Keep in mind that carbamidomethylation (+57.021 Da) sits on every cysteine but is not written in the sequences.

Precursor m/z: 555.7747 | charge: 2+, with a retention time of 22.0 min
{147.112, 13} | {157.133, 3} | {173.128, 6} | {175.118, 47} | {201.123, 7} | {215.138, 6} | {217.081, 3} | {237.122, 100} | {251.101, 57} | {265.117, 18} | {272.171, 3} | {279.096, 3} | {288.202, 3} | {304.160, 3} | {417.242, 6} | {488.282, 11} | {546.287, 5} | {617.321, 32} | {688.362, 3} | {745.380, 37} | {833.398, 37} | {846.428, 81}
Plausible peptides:
- TYTGAEALER	0.99
Chemical formula: C47H75N13O18 | Calculated monoisotopic mass: 1109.5353 Da | Precursor error: -0.4 ppm | Matched intensity: 70% | Neutral mass: 1109.535 Da | Order not shown by the fragments: T1-Y2
Fragment matches:
m/z 175.118: y1
m/z 237.122: a2
m/z 265.117: b2
m/z 304.160: y2
m/z 417.242: y3
m/z 488.282: y4
m/z 617.321: y5
m/z 688.362: y6
m/z 745.380: y7
m/z 846.428: y8

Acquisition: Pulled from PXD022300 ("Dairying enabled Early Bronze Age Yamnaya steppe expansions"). Experimental condition: organism: Homo sapiens; material: dental calculus (ancient). The peptides result from digestion with trypsin. The data come from Q Exactive HF.